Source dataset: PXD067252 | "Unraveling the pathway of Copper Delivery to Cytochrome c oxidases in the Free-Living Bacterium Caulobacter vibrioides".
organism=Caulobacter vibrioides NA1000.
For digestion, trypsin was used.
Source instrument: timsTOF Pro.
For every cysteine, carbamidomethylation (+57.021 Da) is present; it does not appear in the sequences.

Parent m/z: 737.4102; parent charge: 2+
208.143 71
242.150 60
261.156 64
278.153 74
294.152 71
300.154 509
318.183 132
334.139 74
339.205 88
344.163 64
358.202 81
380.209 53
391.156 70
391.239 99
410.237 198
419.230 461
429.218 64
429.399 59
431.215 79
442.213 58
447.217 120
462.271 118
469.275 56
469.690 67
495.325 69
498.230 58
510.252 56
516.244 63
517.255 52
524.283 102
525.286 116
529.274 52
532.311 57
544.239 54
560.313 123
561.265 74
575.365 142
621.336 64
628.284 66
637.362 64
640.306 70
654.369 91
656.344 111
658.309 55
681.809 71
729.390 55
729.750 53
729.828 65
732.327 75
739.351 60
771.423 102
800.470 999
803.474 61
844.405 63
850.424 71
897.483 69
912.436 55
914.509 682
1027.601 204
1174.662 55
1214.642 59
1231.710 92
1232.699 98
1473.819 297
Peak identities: y2 +MK 278.15, y3 +L 391.24, y4 +A 462.27, y5 +I 575.37, y7 +PQ 800.47, y8 +N 914.51, y9 +L 1027.60, y10 +F 1174.66, y11 +G 1231.71, b3 +LEG 300.15, b4 +F 447.22, b5 +L 560.31, y8-NH3 897.48, y11-NH3 1214.64, b4-H2O 429.22, b6-H2O 656.34, a4 419.23, a5 532.31, p 1473.82, QI internal 242.15, GFL internal 318.18, EGF internal 334.14, PQI internal 339.21, PQIA internal 410.24
Top hit: LEGFLNPQIALMK, 99%
Mods: none
Calculated monoisotopic mass: 1472.8061 Da
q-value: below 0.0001
Source protein: Zinc metalloprotease (CCNA_01955, A0A0H3C7U4)
Residues: 262-274
Organism: Caulobacter vibrioides
Neutral mass: 1472.806 Da
Stretches of unproven order: L1-E2, P7-Q8, M12-K13